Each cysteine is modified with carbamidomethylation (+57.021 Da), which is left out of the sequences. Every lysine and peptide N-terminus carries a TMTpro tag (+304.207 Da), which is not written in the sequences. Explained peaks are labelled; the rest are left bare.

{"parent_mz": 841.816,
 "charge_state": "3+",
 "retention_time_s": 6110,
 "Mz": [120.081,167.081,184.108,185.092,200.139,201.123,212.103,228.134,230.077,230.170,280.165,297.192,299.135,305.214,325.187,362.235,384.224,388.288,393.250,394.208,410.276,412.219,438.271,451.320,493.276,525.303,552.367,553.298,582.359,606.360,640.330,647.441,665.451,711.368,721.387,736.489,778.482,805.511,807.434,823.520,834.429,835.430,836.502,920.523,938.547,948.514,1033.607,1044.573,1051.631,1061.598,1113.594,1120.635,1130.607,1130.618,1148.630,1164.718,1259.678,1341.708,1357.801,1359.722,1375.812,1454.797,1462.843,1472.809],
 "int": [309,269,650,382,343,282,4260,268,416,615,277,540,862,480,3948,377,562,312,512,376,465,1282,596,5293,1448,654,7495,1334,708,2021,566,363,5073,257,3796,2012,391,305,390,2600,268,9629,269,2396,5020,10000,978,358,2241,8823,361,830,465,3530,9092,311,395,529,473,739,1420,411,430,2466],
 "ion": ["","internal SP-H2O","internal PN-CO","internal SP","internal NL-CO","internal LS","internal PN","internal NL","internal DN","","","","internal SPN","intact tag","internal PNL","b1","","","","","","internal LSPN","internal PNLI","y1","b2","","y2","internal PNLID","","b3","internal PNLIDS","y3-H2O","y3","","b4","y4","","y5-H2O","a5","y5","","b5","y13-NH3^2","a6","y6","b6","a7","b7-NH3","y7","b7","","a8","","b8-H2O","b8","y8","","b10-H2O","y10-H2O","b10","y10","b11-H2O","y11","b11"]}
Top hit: GMIDNLLSPNLIDSALTK
How sure: 99%
Chemical formula: C99[13C]14H193N23[15N]4O34S | Monoisotopic mass: 2522.4275 Da | Backbone bonds with an ion: 16 of 17 | From protein: Glia-derived nexin (Serpine2, P07092) | Protein's organism: Rattus norvegicus | Residues whose order the peaks leave open: P9-N10

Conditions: Material from Rattus norvegicus was analysed. Sample conditions: material: hippocampus; time: young adult (8 weeks old at start); tmt mix: ethanol gavage and water gavage rats; fraction: 14. Peptides were produced with trypsin as the protease. These spectra were measured on Q Exactive HF.